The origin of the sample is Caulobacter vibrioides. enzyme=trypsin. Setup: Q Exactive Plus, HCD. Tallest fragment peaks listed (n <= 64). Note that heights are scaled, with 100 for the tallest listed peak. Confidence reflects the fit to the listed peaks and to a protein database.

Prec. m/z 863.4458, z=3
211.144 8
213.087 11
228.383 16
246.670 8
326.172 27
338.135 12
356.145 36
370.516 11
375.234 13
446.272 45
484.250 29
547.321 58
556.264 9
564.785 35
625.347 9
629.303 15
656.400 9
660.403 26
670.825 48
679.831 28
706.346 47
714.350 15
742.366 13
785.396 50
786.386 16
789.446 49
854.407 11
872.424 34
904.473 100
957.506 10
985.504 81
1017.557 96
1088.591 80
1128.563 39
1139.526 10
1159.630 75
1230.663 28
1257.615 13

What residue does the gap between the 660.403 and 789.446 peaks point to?
The spacing comes out at 129.043. That corresponds to glutamate (E), residue mass 129.043.

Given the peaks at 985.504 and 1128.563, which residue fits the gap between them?
Between the peaks lies a gap of 143.059, matching glutamate (E) with methylation, for which the residue mass is 143.058.

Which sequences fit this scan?
RTEQQAASLE[Methyl]ETAAALDELTATVR, 0.90

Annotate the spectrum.
375.234 [y3]; 446.272 [y4]; 484.250 [b9-H2O++]; 547.321 [y5]; 564.785 [b10++]; 629.303 [b11++]; 660.403 [y6]; 670.825 [b12-H2O++]; 679.831 [b12++]; 706.346 [b13-H2O++]; 714.350 [b6]; 785.396 [b7]; 786.386 [b15++]; 789.446 [y7]; 854.407 [b8-H2O]; 872.424 [b8]; 904.473 [y8]; 957.506 [a9]; 985.504 [b9]; 1017.557 [y9]; 1088.591 [y10]; 1128.563 [b10]; 1159.630 [y11]; 1230.663 [y12]; 1257.615 [b11]

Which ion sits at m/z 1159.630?
The m/z 1159.630 peak is y11, meaning the last 11 residues (AALDELTATVR), charge 1+.